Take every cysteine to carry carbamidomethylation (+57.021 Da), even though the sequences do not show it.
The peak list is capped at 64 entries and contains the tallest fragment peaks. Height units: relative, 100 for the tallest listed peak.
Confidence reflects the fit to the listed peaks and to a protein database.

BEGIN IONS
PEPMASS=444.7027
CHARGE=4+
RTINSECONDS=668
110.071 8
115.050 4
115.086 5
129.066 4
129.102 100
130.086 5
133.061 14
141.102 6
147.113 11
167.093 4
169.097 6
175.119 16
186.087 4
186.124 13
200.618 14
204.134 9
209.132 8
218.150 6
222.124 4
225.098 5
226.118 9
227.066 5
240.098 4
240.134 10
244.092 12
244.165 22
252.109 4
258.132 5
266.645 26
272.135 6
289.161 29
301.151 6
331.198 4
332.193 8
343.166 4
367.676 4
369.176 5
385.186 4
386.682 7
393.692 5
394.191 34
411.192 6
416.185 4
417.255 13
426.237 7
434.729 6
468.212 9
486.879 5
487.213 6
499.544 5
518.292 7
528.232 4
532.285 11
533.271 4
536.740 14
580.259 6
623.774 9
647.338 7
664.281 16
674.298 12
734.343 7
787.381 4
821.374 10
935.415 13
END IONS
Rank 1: GKDQTSSHNSSDDKNR
Posterior probability: 0.99
Chemical formula: C67H110N26O31
Theoretical neutral mass: 1774.7830 Da
Mass error: -0.8 ppm
Protein's organism: Homo sapiens
Neutral mass: 1774.782 Da
Marked peaks:
110.071: immonium H
169.097: b2-NH3
175.119: y1
186.124: b2
200.618: y3-NH3^2
209.132: y3^2
225.098: internal-SH
244.092: internal-DQ
252.109: internal-HN
258.132: y4-NH3^2
266.645: y4^2
272.135: y2-NH3
289.161: y2
301.151: b3
367.676: y6^2
411.192: y7^2
416.185: y11^3
417.255: y3
468.212: y8^2
528.232: y9-NH3^2
532.285: y4
536.740: y9^2
580.259: y10^2
623.774: y11^2
674.298: y12^2
734.343: y6
821.374: y7
935.415: y8

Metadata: Sample from Homo sapiens. Conditions of this sample: clinical group: histologically normal; time: adult; material: CD8+ T cells; extract: SDS-PAGE gel protein fractionation; method: gel fractionation, LTQ Orbitrap Elite; fraction: 13. Proteins were subjected to digestion with trypsin. How were the ions fragmented? By HCD.